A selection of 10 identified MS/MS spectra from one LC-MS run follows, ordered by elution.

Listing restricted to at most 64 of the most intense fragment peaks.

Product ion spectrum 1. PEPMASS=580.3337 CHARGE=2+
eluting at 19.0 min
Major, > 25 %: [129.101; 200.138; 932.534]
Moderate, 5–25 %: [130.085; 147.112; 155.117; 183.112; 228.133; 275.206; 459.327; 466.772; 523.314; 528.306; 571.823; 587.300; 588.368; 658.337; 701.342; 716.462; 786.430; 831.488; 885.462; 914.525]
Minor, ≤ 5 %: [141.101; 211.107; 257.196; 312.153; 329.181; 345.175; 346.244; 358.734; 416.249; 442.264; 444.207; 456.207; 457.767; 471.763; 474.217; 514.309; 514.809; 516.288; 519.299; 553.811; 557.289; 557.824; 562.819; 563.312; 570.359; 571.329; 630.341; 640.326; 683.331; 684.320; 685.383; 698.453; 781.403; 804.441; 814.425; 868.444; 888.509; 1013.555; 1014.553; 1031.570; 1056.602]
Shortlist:
1. NITDKELAKK [0.99]
Chemical formula: C50H90N14O17
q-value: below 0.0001
Source protein: DNA 3'-5' helicase (Fjoh_3773, A5FDD0)
Peak annotations: 129.101 [y1-H2O], 130.085 [y1-NH3], 147.112 [y1], 200.138 [a2], 211.107 [b2-NH3], 228.133 [b2], 257.196 [y2-H2O], 275.206 [y2], 312.153 [b3-NH3], 329.181 [b3], 345.175 [int TDK], 346.244 [y3], 358.734 [y6^2], 416.249 [y7^2], 442.264 [int KELA], 444.207 [b4], 457.767 [y8-H2O^2], 459.327 [y4], 466.772 [y8^2], 474.217 [int TDKE], 514.309 [y9-H2O^2], 514.809 [y9-H2O^2 isotope], 523.314 [y9^2], 570.359 [y5-H2O], 571.329 [parent-H2O^2], 571.823 [parent-NH3^2], 588.368 [y5], 683.331 [b6-H2O], 684.320 [b6-NH3], 698.453 [y6-H2O], 701.342 [b6], 716.462 [y6], 786.430 [a7], 814.425 [b7], 831.488 [y7], 868.444 [b8-NH3], 885.462 [b8], 914.525 [y8-H2O], 932.534 [y8], 1013.555 [b9], 1014.553 [b9 isotope]

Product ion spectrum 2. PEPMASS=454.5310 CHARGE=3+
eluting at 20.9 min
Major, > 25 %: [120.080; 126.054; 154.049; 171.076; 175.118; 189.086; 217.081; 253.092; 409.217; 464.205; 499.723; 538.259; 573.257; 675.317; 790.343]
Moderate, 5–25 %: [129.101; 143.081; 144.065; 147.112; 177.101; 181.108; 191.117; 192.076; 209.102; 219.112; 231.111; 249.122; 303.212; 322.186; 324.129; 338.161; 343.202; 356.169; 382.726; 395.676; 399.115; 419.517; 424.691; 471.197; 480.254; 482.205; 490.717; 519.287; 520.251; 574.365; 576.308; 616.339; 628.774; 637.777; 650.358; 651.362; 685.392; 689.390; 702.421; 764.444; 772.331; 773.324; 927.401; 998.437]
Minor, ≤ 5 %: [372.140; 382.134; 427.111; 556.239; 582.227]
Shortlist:
1. SEFAHDHESFR [0.99]
Chemical formula: C59H80N18O20
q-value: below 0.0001
Source protein: TIGR02453 family protein (Fjoh_0867, A5FLM2)
Peak annotations: 120.080 [imm. F], 175.118 [y1], 181.108 [int AH-CO], 189.086 [a2], 191.117 [int FA-CO], 209.102 [int AH], 217.081 [b2], 219.112 [int FA], 253.092 [int HD], 322.186 [y2], 324.129 [int AHD], 338.161 [y5^2], 356.169 [int FAH], 382.134 [int DHE], 395.676 [y6^2], 409.217 [y3], 464.205 [y7^2], 471.197 [int FAHD], 490.717 [y8-H2O^2], 499.723 [y8^2], 520.251 [y4-H2O], 538.259 [y4], 573.257 [y9^2], 628.774 [y10-H2O^2], 637.777 [y10^2], 675.317 [y5], 772.331 [y6-H2O], 773.324 [y6-NH3], 790.343 [y6], 927.401 [y7], 998.437 [y8]

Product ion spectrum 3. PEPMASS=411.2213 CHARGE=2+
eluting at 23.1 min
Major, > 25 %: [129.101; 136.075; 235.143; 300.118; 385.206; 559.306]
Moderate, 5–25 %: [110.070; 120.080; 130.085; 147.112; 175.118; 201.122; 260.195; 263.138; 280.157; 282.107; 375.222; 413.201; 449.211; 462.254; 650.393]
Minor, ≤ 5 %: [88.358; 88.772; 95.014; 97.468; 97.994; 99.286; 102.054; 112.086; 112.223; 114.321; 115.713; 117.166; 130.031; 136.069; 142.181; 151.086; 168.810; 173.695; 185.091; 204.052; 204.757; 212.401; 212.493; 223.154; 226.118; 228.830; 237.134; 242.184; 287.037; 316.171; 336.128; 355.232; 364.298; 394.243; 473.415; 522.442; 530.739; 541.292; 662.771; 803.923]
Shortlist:
1. VYPSDIK [0.98]
Chemical formula: C38H60N8O12
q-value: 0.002
Source protein: Uncharacterized protein (Fjoh_2533, A5FGV6)
Peak annotations: 129.101 [y1-H2O], 130.085 [y1-NH3], 136.075 [imm. Y], 147.112 [y1], 185.091 [int PS], 235.143 [a2], 242.184 [y2-H2O], 260.195 [y2], 263.138 [b2], 280.157 [y5^2], 282.107 [int PSD-H2O], 300.118 [int PSD], 375.222 [y3], 413.201 [int PSDI], 462.254 [y4], 541.292 [y5-H2O], 559.306 [y5]

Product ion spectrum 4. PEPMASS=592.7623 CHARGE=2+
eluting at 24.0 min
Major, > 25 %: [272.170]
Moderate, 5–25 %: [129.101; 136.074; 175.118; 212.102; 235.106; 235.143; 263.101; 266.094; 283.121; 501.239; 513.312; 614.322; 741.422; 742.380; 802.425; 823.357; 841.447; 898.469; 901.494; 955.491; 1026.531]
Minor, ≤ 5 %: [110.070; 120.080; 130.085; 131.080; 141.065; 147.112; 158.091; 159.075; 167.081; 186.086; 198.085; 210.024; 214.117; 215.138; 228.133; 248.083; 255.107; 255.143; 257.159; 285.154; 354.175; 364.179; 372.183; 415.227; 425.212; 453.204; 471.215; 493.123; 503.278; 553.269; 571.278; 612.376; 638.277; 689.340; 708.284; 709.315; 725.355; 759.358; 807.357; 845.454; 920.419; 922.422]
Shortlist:
1. DFVNASEM[Oxidation]QK [0.90]
Chemical formula: C49H77N13O19S
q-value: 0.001
Source protein: tRNA-2-methylthio-N(6)-dimethylallyladenosine synthase (miaB, A5FIU2)
Peak annotations: 120.080 [imm. F], 129.101 [y1-H2O], 130.085 [y1-NH3], 147.112 [y1], 235.106 [a2], 257.159 [y2-H2O], 263.101 [b2], 453.204 [y8-NH3^2], 638.277 [y5], 709.315 [y6], 759.358 [y7-CH4SO], 823.357 [y7], 922.422 [y8]

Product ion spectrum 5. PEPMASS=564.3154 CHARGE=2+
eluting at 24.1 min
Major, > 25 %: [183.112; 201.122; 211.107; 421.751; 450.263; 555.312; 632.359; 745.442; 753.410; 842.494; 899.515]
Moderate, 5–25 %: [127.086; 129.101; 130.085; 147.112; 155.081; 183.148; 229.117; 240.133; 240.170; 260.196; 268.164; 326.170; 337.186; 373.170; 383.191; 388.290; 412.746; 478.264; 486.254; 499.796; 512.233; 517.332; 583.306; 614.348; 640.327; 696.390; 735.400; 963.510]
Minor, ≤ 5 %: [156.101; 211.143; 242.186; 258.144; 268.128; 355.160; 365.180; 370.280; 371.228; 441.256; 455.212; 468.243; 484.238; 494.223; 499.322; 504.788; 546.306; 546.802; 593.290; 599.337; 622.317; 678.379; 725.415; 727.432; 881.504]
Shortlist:
1. EVGPIDEKIK [0.99]
Chemical formula: C50H86N12O17
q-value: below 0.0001
Source protein: Thioredoxin family protein (Fjoh_0571, A5FMG8)
Peak annotations: 127.086 [int GP-CO], 129.101 [y1-H2O], 130.085 [y1-NH3], 147.112 [y1], 155.081 [int GP], 183.148 [int PI-CO], 201.122 [a2], 211.107 [b2-H2O], 211.143 [int PI], 229.117 [b2], 242.186 [y2-H2O], 258.144 [a3], 260.196 [y2], 268.128 [b3-H2O], 268.164 [int GPI], 326.170 [int PID], 355.160 [int DEK-H2O], 365.180 [b4-H2O], 370.280 [y3-H2O], 371.228 [int EKI], 373.170 [int DEK], 383.191 [b4], 388.290 [y3], 412.746 [y7-H2O^2], 421.751 [y7^2], 441.256 [y8-H2O^2], 450.263 [y8^2], 455.212 [int PIDE], 478.264 [b5-H2O], 486.254 [int IDEK], 499.322 [y4-H2O], 499.796 [y9^2], 517.332 [y4], 555.312 [parent-H2O^2], 583.306 [int PIDEK], 593.290 [b6-H2O], 614.348 [y5-H2O], 632.359 [y5], 696.390 [int PIDEKI], 727.432 [y6-H2O], 745.442 [y6], 842.494 [y7], 881.504 [y8-H2O], 899.515 [y8], 963.510 [b9-H2O]

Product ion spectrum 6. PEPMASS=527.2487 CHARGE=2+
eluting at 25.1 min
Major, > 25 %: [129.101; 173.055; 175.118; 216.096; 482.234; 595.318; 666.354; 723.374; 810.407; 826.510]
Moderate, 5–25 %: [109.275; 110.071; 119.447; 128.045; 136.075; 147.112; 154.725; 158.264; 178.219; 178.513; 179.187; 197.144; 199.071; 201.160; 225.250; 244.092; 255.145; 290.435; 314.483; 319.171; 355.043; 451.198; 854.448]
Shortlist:
1. DGASGAIYGSR [0.99]
Chemical formula: C43H68N14O17
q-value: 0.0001
Source protein: SusC-like TonB-dependent receptor (Fjoh_1560, A5FJN2)
Peak annotations: 136.075 [imm. Y], 173.055 [b2], 175.118 [y1], 216.096 [a3], 244.092 [b3], 319.171 [y3], 482.234 [y4], 595.318 [y5], 666.354 [y6], 723.374 [y7], 810.407 [y8]

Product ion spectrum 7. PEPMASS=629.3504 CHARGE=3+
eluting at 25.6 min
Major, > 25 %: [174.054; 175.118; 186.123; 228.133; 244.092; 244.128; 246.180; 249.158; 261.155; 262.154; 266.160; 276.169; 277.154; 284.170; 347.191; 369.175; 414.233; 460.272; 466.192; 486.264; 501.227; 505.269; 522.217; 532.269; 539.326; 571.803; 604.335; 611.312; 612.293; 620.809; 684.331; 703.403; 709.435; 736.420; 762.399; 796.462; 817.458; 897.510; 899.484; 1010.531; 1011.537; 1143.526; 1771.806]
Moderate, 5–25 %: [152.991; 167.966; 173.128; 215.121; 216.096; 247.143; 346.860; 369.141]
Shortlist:
1. GKGDKIYINTSGIGVVHK [0.90]
Chemical formula: C84H140N24O25
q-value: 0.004
Source protein: Hydrogenase expression/formation protein HypE (Fjoh_3902, A5FD00)
Peak annotations: 186.123 [b2], 266.160 [y2-H2O], 284.170 [y2], 486.264 [b5], 539.326 [y5], 709.435 [y7], 796.462 [y8], 897.510 [y9]

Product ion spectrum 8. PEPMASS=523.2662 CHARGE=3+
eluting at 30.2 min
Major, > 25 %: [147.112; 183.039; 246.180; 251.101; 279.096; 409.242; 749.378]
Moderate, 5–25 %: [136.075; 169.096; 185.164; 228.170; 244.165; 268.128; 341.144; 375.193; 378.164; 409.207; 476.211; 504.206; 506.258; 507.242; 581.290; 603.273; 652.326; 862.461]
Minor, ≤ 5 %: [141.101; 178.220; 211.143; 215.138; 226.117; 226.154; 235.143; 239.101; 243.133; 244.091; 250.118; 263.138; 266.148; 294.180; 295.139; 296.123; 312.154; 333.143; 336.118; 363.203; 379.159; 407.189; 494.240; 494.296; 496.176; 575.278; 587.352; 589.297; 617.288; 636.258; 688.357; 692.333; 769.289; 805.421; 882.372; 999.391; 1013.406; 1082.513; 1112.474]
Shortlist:
1. VLIC[Carbamidomethyl]HGADDPFVPK [0.90]
Chemical formula: C71H110N18O20S
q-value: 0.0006
Source protein: Dienelactone hydrolase (Fjoh_4659, A5FAV7)
Peak annotations: 147.112 [y1], 185.164 [a2], 226.154 [y2-H2O], 244.165 [y2], 294.180 [y5^2], 409.207 [y7^2], 587.352 [y5], 1082.513 [y10]

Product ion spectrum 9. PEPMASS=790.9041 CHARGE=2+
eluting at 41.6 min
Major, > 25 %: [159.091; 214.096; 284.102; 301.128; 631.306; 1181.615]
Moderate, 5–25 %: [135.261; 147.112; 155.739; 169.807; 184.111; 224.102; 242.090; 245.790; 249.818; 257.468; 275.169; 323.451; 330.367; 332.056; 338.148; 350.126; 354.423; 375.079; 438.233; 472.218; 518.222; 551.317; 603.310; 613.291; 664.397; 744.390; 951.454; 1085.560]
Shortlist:
1. WNVPGSFELIYGAK [0.99]
Chemical formula: C76H109N17O20
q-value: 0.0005
Source protein: 6,7-dimethyl-8-ribityllumazine synthase (ribH, A5FNH3)
Peak annotations: 147.112 [y1], 159.091 [imm. W], 275.169 [y3], 284.102 [b2-NH3], 301.128 [b2], 438.233 [y4], 518.222 [int PGSFE], 551.317 [y5], 631.306 [int PGSFEL], 664.397 [y6], 1181.615 [y11]

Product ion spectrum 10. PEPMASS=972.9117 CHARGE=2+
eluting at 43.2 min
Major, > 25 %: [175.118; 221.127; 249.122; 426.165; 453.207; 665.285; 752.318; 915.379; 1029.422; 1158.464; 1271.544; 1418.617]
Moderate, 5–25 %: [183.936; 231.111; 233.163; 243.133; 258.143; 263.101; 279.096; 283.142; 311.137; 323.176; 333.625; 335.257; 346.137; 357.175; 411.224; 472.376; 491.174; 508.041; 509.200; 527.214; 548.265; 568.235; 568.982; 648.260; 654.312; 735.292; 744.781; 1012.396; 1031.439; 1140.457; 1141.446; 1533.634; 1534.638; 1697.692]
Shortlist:
1. TFYDFLENYSPDYDR [0.99]
Chemical formula: C90H117N19O30
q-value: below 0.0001
Source protein: GCN5-related N-acetyltransferase (Fjoh_2015, A5FIB9)
Peak annotations: 175.118 [y1], 221.127 [a2], 231.111 [b2-H2O], 243.133 [int LE], 249.122 [b2], 263.101 [int DF], 279.096 [int YD], 283.142 [int FY-CO], 311.137 [int FY], 357.175 [int LEN], 426.165 [int FYD], 453.207 [y3], 491.174 [int PDYD], 509.200 [b4-H2O], 527.214 [b4], 568.235 [y4], 648.260 [y5-NH3], 665.285 [y5], 735.292 [y6-NH3], 752.318 [y6], 915.379 [y7], 1012.396 [y8-NH3], 1029.422 [y8], 1140.457 [y9-H2O], 1141.446 [y9-NH3], 1158.464 [y9], 1271.544 [y10], 1418.617 [y11], 1533.634 [y12], 1534.638 [y12 isotope]

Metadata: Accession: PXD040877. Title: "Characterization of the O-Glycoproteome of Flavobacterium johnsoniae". Sample origin: Flavobacterium johnsoniae UW101. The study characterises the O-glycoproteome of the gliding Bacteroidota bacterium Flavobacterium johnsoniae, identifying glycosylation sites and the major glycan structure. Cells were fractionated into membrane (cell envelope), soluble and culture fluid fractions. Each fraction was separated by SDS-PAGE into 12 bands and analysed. Sample conditions: strain: UW101; material: soluble fraction; extract: SDS-PAGE gel bands, trypsin digest. The proteins were cleaved with trypsin. Source instrument: Orbitrap Fusion Lumos.